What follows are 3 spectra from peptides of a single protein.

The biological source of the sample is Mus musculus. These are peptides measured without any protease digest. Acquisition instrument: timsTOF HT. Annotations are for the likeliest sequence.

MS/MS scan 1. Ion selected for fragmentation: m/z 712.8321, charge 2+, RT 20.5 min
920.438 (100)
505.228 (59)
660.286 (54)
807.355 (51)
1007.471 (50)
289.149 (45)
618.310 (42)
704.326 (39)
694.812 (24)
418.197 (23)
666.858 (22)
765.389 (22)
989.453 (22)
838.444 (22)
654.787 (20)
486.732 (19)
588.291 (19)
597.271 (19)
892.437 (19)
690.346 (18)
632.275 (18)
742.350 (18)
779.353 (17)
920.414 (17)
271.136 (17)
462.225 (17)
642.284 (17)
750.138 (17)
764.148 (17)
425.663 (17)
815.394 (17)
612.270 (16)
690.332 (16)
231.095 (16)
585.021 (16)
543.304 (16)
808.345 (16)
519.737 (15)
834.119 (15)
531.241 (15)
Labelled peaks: y4 289.15 | y5 +E 418.20 | y6 +S 505.23 | y7 +L 618.31 | b2 +TE 231.10 | b5 +DKG 531.24 | b6 +E 660.29 | b7 +F 807.36 | b8 +L 920.44 | b9 +S 1007.47 | b11^2 +EG 597.27 | b9-H2O 989.45 | precursor-NH3^2 704.33
Peptide candidates:
* TEDKGEFLSEGGGV | 0.99

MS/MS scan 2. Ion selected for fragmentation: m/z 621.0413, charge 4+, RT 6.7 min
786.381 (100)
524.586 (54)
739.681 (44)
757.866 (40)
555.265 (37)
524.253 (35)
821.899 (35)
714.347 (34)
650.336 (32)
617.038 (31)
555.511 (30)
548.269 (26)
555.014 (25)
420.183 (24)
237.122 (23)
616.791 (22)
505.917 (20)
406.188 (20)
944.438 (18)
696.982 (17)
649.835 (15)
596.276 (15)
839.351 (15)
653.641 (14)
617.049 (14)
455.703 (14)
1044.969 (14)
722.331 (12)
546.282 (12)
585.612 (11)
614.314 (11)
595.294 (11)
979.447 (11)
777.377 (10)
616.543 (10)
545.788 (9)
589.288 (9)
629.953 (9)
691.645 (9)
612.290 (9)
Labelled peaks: y9^2 545.79 | y10^2 +H 614.31 | y11^2 +A 649.84 | y12^2 +E 714.35 | y13^2 +S 757.87 | y14^2 +G 786.38 | y14^3 524.59 | y15^2 +A 821.90 | y15^3 548.27 | y18^2 +ADE 979.45 | y19^2 +M 1044.97 | y19^3 696.98 | y20^3 +K 739.68 | y20^4 555.01 | b4 524.25 | b5 +A 595.29 | b7 +DE 839.35 | b7^2 420.18 | b8^2 +A 455.70 | y14-H2O^2 777.38 | a2 237.12 | precursor-H2O^4 616.54 | precursor-NH3^4 616.79 | y20^4+i 555.27 | y20^4+2i 555.51 | precursor-NH3^4+i 617.04
Peptide candidates:
* TYKMADEAGSEAHREGETRNTK | 0.99

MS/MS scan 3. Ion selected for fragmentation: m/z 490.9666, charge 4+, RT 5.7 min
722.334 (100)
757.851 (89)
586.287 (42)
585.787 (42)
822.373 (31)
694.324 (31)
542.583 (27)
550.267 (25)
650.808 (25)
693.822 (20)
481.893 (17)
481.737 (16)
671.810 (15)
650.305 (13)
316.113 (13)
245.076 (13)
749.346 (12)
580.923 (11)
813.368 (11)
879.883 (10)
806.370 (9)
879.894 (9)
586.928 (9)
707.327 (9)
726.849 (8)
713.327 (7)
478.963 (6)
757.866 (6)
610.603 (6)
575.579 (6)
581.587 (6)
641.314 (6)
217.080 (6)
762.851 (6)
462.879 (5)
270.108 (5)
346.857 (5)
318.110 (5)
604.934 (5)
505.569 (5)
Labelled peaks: y7 806.37 | y8^2 +R 481.74 | y9^2 +H 550.27 | y10^2 +A 585.79 | y11^2 +E 650.31 | y12^2 +S 693.82 | y12^3 462.88 | y13^2 +G 722.33 | y13^3 481.89 | y14^2 +A 757.85 | y14^3 505.57 | y15^2 +E 822.37 | y16^2 +D 879.88 | y16^3 586.93 | y17^3 +A 610.60 | b3 +MAD 318.11 | y2-NH3 217.08 | y13-H2O^2 713.33 | y14-NH3^2 749.35 | y15-H2O^2 813.37 | internal-DE 245.08 | internal-ADE 316.11 | y10^2+i 586.29 | y12^2+i 694.32
Peptide candidates:
* MADEAGSEAHREGETRNT | 0.99

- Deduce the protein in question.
  Fibrinogen alpha chain (Fga, E9PV24).

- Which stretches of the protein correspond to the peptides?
  TEDKGEFLSEGGGV (22-35), TYKMADEAGSEAHREGETRNTK (522-543), MADEAGSEAHREGETRNT (525-542).

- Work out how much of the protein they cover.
  That is 36 of 789 residues, so 5%.